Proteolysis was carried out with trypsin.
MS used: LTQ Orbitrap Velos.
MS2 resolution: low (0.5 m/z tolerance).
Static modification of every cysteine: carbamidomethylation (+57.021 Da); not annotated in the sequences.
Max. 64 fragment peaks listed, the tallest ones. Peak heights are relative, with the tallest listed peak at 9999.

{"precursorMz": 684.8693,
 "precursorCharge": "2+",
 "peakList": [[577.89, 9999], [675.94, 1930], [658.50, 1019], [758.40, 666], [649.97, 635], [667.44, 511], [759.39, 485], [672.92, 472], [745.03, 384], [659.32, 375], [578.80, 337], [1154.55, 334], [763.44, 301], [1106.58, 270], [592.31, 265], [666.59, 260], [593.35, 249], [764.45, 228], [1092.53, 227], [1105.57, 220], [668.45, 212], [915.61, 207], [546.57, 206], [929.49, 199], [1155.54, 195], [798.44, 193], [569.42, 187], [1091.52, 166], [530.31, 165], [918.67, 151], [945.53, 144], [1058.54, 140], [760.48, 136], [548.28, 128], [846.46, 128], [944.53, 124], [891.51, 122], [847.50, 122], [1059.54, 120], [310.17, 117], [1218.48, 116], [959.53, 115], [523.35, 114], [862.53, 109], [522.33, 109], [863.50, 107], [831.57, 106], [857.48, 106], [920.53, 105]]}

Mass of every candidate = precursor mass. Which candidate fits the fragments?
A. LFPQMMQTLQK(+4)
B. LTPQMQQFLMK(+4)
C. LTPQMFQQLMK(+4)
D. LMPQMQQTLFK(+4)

Option: C; peptide: LTPQMFQQLMK(+4). Matched b and y ion counts: 1 for A, 5 for B, 7 for C and 2 for D.

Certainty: 95%
Annotation:
m/z 1154.55: y9
m/z 577.89: y9++
m/z 675.94: parent-H2O++
m/z 1155.54: y9 13C